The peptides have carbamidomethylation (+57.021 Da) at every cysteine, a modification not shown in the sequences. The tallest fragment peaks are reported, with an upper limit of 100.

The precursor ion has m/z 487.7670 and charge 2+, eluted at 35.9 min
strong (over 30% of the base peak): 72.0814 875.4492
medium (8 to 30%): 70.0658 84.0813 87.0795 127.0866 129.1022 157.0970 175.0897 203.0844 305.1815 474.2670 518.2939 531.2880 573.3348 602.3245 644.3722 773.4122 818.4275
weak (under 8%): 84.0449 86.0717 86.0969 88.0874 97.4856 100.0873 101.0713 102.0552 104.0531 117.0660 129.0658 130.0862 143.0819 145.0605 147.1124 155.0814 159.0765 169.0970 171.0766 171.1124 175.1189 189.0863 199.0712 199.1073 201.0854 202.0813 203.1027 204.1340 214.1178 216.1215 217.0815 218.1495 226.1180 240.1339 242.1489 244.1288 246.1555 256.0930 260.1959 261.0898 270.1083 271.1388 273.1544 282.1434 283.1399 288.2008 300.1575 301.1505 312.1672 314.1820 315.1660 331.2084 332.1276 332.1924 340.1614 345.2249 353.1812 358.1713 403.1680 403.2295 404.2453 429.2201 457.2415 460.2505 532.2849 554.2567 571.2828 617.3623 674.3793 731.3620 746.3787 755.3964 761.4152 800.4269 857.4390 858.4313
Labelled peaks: {"72.0814": "Imm-V", "84.0813": "Imm-K-17", "117.0660": "int. GS-28", "129.1022": "a2", "130.0862": "y1-17", "145.0605": "int. GS", "147.1124": "y1", "157.0970": "b2", "159.0765": "int. SA", "202.0813": "int. GGS", "214.1178": "b3", "218.1495": "y2", "271.1388": "int. GVN", "273.1544": "a4", "283.1399": "b4-18", "301.1505": "b4", "305.1815": "y3", "340.1614": "b5-18", "358.1713": "b5", "404.2453": "y4", "457.2415": "b6", "518.2939": "y5", "554.2567": "b7-17", "571.2828": "b7", "617.3623": "y6", "674.3793": "y7", "761.4152": "y8", "800.4269": "y9-18", "818.4275": "y9", "857.4390": "y10-18", "858.4313": "y10-17", "875.4492": "y10"}
Proposed peptide: VGGSGVNVSAK
Match confidence: 99%
Monoisotopic mass: 973.5193 Da | Mass error: +0.2 ppm | Intensity explained: 50% | Bonds covered: 10 of 10 | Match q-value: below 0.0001 | Species: Macaca mulatta | Precursor neutral mass: 973.519 Da
Probably mixed in: VGSEAADVAR, 2+, precursor 487.75. Ions: y1 175.1189, b3 244.1288, y2 246.1555, y3 345.2249, y4 460.2505, y5 531.2880, y6 602.3245, y7 731.3620

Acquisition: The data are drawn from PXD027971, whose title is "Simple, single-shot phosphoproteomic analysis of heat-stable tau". The study covers Macaca mulatta and Rattus norvegicus. Enzyme: trypsin. Instrument for these spectra: Q Exactive.